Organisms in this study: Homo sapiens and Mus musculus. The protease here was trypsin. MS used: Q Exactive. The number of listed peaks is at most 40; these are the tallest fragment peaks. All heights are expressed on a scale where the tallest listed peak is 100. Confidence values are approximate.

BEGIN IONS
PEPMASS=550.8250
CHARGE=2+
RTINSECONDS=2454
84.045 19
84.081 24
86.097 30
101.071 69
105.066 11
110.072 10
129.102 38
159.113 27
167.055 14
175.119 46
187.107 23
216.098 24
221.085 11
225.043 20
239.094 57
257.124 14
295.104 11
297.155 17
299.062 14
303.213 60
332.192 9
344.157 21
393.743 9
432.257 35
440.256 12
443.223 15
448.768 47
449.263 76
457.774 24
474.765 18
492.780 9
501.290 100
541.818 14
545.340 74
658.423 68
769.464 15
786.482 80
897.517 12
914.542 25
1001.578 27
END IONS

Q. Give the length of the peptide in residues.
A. Number of residues: 9.

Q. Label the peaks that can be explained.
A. 175.119 = y1, 303.213 = y2, 432.257 = y3, 545.340 = y4, 658.423 = y5, 786.482 = y6, 393.743 = y6++, 914.542 = y7, 457.774 = y7++, 1001.578 = y8, 501.290 = y8++, 187.107 = b2, 443.223 = b4, 897.517 = y7-NH3, 448.768 = y7-H2O++, 449.263 = y7-NH3++, 492.780 = y8-NH3++, 297.155 = b3-H2O, 159.113 = a2, 541.818 = prec-H2O++, 216.098 = internal SQ, 257.124 = internal QQ, 344.157 = internal SQQ, 84.045 = E-H2O immonium, 84.081 = K-NH3 immonium, 86.097 = L/I immonium, 101.071 = Q immonium

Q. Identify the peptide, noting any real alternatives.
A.
  VSQQILEKR - 0.99